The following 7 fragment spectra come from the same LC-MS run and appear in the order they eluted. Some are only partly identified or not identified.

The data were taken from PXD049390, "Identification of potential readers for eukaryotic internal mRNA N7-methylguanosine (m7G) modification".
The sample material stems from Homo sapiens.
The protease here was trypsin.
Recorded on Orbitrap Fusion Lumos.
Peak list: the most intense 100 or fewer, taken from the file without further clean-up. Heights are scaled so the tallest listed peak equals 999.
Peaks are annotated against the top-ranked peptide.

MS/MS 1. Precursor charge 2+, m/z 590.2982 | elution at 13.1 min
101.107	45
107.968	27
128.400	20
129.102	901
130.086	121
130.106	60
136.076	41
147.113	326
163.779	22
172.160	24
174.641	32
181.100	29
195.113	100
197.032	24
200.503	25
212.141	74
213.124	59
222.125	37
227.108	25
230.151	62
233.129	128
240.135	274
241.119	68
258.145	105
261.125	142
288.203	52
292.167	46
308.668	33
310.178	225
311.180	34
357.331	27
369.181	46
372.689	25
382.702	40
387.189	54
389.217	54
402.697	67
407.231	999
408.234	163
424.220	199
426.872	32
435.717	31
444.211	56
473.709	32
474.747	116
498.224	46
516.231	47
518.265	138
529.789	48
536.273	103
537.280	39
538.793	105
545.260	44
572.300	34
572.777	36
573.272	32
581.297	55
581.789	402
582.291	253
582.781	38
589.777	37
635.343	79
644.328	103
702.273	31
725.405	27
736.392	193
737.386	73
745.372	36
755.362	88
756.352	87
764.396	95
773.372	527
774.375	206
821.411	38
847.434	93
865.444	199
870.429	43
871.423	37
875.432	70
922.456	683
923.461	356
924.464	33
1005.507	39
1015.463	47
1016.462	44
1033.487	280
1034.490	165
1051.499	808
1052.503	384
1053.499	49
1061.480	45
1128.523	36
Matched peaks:
y1 +K	147.113
y2 +Y	310.178
y3 +P	407.231
y4 +E	536.273
y5 +V	635.343
y6 +T	736.392
y8 +GE	922.456
y9 +E	1051.499
b2 +KE	258.145
b4 +GE	444.211
b5 +T	545.260
b6 +V	644.328
b7 +E	773.372
b7(2+)	387.189
b8 +P	870.429
b8(2+)	435.717
b9 +Y	1033.487
y1-H2O	129.102
y1-NH3	130.086
y2-H2O	292.167
y3-H2O	389.217
y4-H2O	518.265
y7-H2O(2+)	424.220
b2-H2O	240.135
b2-NH3	241.119
b7-H2O	755.362
b7-NH3	756.352
a1	101.107
a2	230.151
a7	745.372
precursor-H2O(2+)	581.297
precursor-NH3(2+)	581.789
internal-PY-CO	233.129
internal-PY	261.125
immonium Y	136.076
y1-H2O 13C	130.106
y2 13C	311.180
y3 13C	408.234
y4 13C	537.280
precursor-NH3(2+) 13C	582.291
b7 13C	774.375
y8 13C	923.461
y8 13C2	924.464
b9 13C	1034.490
y9 13C	1052.503
y9 13C2	1053.499
Match: KEGETVEPYK, probability 0.99

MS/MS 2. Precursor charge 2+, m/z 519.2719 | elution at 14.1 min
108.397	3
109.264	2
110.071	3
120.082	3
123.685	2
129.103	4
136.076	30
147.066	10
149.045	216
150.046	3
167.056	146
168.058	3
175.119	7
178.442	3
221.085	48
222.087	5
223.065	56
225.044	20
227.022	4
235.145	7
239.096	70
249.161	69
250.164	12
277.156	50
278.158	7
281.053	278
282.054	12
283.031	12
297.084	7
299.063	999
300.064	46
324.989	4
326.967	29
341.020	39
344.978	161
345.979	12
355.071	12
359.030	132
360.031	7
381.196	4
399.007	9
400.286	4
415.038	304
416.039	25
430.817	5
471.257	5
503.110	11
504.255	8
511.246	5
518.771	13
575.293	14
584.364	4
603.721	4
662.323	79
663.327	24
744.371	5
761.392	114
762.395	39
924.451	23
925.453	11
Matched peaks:
y1 +R	175.119
y5	504.255
y6 +A	575.293
y7 +S	662.323
y8 +V	761.392
y8(2+)	381.196
y9 +Y	924.451
b2 +IY	277.156
y8-NH3	744.371
a2	249.161
immonium Y	136.076
a2 13C	250.164
b2 13C	278.158
y7 13C	663.327
y8 13C	762.395
y9 13C	925.453
Match: IYVSANSGAR, probability 0.90

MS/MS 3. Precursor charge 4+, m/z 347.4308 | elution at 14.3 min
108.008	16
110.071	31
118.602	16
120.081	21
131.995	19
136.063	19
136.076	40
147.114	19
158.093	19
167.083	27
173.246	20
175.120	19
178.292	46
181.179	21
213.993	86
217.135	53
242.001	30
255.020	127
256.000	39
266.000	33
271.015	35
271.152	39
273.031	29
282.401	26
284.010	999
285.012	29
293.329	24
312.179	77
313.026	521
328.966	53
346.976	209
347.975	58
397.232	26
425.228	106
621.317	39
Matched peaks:
y1 +R	175.120
y2 +H	312.179
y5 +PPD	621.317
b3 +RGG	271.152
b5 +PG	425.228
y1-NH3	158.093
a5	397.232
immonium H	110.071
immonium F	120.081
Match: RGGPGPPFPPDHR, probability 0.90

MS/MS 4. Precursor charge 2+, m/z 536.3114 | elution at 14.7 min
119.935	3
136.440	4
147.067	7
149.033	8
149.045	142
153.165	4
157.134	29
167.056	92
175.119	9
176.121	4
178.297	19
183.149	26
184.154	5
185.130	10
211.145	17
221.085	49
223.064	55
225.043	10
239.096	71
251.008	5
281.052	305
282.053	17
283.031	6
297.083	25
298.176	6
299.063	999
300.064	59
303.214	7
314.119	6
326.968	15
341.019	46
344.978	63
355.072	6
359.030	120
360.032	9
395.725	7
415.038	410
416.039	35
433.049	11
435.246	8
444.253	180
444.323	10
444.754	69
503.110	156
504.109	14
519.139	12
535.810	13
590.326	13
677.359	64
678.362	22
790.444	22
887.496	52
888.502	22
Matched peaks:
y1 +R	175.119
y2 +K	303.214
y5 +SAE	590.326
y6 +S	677.359
y7 +L	790.444
y7(2+)	395.725
y8 +P	887.496
y8(2+)	444.253
b2 +AL	185.130
y8-H2O(2+)	435.246
a2	157.134
y8(2+) 13C	444.754
y6 13C	678.362
y8 13C	888.502
Match: ALPLSSAEKR, probability 0.90

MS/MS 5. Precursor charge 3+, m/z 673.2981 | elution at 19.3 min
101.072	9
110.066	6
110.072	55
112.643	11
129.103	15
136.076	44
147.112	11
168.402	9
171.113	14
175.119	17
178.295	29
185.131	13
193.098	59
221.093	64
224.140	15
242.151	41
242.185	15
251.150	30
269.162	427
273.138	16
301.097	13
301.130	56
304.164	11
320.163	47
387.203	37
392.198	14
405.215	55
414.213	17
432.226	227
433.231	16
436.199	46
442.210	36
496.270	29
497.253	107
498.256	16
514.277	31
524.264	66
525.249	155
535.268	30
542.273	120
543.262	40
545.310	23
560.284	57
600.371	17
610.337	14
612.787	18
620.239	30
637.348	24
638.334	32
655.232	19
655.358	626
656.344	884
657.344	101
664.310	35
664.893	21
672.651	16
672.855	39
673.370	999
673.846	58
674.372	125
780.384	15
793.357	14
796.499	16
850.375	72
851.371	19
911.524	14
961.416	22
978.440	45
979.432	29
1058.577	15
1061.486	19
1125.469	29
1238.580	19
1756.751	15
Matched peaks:
y1 +R	175.119
y3 +TC(+57.02)	436.199
y4 +V	535.268
y5 +E	664.310
y6 +E	793.357
y7 +G	850.375
y8 +Q	978.440
y9 +M(+15.99)	1125.469
b2 +GY	221.093
b3 +V	320.163
y8-NH3	961.416
a2	193.098
immonium Q	101.072
immonium Y	136.076
y7 13C	851.371
Match: GYVAAGTC(+57.02)LM(+15.99)QGEEVTC(+57.02)R, probability 0.90

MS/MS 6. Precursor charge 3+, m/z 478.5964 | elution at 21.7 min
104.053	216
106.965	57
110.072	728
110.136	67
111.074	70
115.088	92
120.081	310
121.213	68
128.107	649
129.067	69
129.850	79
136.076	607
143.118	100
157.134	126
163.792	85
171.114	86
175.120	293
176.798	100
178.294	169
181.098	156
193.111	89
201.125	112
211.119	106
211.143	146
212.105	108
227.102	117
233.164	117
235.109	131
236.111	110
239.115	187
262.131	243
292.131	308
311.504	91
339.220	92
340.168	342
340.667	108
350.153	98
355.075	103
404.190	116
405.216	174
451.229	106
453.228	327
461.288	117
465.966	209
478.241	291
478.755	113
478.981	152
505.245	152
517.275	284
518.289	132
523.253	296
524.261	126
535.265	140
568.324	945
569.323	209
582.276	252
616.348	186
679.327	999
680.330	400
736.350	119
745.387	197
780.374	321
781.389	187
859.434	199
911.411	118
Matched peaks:
y1 +R	175.120
y3 +ND	404.190
y4 +L	517.275
y5 +V	616.348
y6 +E	745.387
y7 +N	859.434
Match: VPIPAPNEVLNDR, probability 0.90

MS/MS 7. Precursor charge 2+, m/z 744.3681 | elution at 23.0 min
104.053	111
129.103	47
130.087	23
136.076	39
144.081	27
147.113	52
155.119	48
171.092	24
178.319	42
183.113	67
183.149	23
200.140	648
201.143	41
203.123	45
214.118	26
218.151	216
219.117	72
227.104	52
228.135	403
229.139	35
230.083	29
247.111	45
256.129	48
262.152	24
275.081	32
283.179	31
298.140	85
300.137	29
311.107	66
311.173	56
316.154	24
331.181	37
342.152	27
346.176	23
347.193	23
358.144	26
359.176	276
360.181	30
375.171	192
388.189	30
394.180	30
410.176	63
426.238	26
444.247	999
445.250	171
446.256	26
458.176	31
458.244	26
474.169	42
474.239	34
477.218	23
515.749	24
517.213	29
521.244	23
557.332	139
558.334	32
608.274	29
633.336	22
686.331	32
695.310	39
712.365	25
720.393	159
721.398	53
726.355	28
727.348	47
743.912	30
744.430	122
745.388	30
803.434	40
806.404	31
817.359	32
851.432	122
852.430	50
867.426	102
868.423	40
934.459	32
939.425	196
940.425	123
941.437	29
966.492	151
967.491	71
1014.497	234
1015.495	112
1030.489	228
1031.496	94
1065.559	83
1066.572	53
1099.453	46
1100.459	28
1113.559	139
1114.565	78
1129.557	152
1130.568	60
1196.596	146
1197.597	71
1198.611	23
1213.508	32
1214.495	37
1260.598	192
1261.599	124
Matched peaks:
y1 +K	147.113
y2 +A	218.151
y3 +E	347.193
y4 +P	444.247
y5 +L	557.332
y6 +Y	720.393
y7 +M	851.432
y8 +Y	1014.497
y9 +V	1113.559
y10 +M(+15.99)	1260.598
b2 +NL	228.135
b3 +M(+15.99)	375.171
b4 +V	474.239
y1-H2O	129.103
y1-NH3	130.087
y4-H2O	426.238
y10-CH4SO	1196.596
b3-CH4SO	311.173
b3-NH3	358.144
a2	200.140
precursor-CH4SO(2+)	712.365
internal-M(+15.99)V-CO	219.117
internal-PE	227.104
internal-M(+15.99)V	247.111
internal-PEA	298.140
internal-VYM	394.180
internal-M(+15.99)VY	410.176
internal-YMY	458.176
immonium M	104.053
immonium Y	136.076
a2 13C	201.143
b2 13C	229.139
y4 13C	445.250
y4 13C2	446.256
y5 13C	558.334
y6 13C	721.398
y7 13C	852.430
y8 13C	1015.495
y9 13C	1114.565
y10-CH4SO 13C	1197.597
y10-CH4SO 13C2	1198.611
y10 13C	1261.599
Match: NLM(+15.99)VYMYLPEAK, probability 0.75; NLMVYM(+15.99)YLPEAK, probability 0.25
The peaks do not settle the modification site.